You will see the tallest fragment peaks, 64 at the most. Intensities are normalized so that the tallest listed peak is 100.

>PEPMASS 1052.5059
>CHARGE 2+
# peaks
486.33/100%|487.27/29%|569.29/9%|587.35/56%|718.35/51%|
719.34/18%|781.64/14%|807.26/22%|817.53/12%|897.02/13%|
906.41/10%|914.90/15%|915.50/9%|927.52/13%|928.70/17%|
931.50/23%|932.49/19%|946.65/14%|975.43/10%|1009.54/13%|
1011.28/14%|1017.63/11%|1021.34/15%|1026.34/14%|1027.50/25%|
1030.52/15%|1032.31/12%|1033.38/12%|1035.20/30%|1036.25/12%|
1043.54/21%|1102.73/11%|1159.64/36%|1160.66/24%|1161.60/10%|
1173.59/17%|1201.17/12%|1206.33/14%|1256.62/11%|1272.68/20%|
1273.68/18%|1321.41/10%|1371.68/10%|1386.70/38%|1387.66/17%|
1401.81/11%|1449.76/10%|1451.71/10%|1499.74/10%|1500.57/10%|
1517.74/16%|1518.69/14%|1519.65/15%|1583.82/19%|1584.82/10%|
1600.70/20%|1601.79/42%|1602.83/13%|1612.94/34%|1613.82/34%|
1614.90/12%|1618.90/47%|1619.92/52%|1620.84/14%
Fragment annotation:
486.33	y4
487.27	y4+i
587.35	y5
718.35	y6
719.34	y6+i
817.53	y7
927.52	b8-H2O
931.50	y8
1027.50	b9-NH3
1159.64	y10
1160.66	y10+i
1173.59	b10
1272.68	y11
1273.68	y11+i
1386.70	b12
1387.66	b12+i
1401.81	y12
1499.74	b13-H2O
1500.57	b13-H2O+i
1517.74	b13
1518.69	b13+i
1600.70	b14-H2O
1601.79	b14-NH3
1602.83	b14-NH3+i
1612.94	y14
1613.82	y14+i
1618.90	b14
1619.92	b14+i
Match: FETNPNELVENVMTPQNK, 0.99
Calculated mass: 2102.9943 Da | Mass error: +1.4 ppm | Share of listed intensity explained: 62% | Cleavages seen: 9 of 17 | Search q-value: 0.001 | Neutral mass: 2102.997 Da

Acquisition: The study covers Bathymodiolus thermophilus and Bathymodiolus azoricus. Conditions of this sample: material: gill tissue. Digest: trypsin. Fragment tolerance: 0.5 m/z.